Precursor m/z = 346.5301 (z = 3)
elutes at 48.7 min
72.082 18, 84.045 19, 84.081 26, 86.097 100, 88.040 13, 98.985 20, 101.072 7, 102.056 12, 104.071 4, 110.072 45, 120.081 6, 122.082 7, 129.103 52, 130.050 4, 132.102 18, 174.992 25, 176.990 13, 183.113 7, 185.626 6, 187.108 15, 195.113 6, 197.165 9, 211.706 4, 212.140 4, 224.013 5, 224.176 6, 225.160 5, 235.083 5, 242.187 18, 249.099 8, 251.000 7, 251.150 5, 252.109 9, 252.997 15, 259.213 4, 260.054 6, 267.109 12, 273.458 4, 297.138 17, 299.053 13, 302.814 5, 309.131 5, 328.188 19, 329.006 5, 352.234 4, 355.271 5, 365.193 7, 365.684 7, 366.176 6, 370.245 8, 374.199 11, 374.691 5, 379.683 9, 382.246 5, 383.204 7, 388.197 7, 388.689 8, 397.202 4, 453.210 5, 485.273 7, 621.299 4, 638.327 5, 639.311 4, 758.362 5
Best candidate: KLQDGNHLL, high
PTMs: none; Chemical formula: C45H76N14O14; Error: +1.9 ppm; Cleavages seen: 6 of 8; Species: Homo sapiens
Peak identities: 132.102 is y1, 382.246 is y3, 242.187 is b2, 370.245 is b3, 185.626 is b3++, 485.273 is b4, 397.202 is b7++, 224.176 is b2-H2O, 225.160 is b2-NH3, 352.234 is b3-H2O, 638.327 is b6-H2O, 639.311 is b6-NH3, 388.197 is b7-H2O++, 388.689 is b7-NH3++, 309.131 is int. GNH, 365.193 is int. NHL, 84.045 is immonium Q-NH3, 84.081 is immonium K-NH3, 86.097 is immonium L/I, 88.040 is immonium D, 101.072 is immonium Q, 110.072 is immonium H

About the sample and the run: The sample originates from Homo sapiens. The study examines how knocking out single genes of the HLA class I antigen processing and presentation machinery (B2M, TAP1, TAP2, TAPBP, IRF2, PDIA3, ERAP1, GANAB, SPPL3, CANX, CALR) in isogenic HAP1 cells changes the presented immunopeptidome compared with wild type cells. Three biological replicates per clone were immunoprecipitated for HLA-I peptides and measured by DDA and DIA, alongside shotgun proteomics. The sample: strain: HAP1; material: cultured cells; extract: HLA class I immunopeptides (W6/32 immunoprecipitation). Proteolytic digestion was not part of the sample preparation. MS2 spectra: HCD, acquired on Q Exactive HF.